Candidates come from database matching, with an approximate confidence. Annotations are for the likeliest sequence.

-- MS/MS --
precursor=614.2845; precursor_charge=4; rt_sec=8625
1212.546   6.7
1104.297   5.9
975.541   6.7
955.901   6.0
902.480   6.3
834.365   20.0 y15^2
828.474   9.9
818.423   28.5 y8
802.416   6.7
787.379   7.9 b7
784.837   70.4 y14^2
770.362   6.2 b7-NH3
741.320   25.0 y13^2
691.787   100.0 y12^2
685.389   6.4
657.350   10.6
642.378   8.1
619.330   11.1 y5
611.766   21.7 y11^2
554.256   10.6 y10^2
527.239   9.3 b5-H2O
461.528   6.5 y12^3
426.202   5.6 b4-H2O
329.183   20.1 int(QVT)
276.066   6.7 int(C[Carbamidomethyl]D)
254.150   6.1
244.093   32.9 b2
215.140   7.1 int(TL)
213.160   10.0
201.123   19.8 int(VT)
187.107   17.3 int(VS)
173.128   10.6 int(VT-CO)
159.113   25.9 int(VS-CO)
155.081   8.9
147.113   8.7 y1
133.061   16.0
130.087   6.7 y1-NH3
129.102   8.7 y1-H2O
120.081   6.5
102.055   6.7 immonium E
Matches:
- DQVTTLEVSVC[Carbamidomethyl]DC[Carbamidomethyl]EGAAGVC[Carbamidomethyl]RK (0.90)
PTMs: carbamidomethylation on C11, carbamidomethylation on C13 and carbamidomethylation on C20; Monoisotopic mass: 2453.0985 Da; Error: +4.2 ppm; Matched intensity: 80%; Cleavages seen: 10 of 21; Source protein: Cadherin-1 (CDH1, P12830); Position in protein: 676-697

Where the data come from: The sample was obtained from Homo sapiens. The digest was prepared with trypsin. Precursors were fragmented using HCD.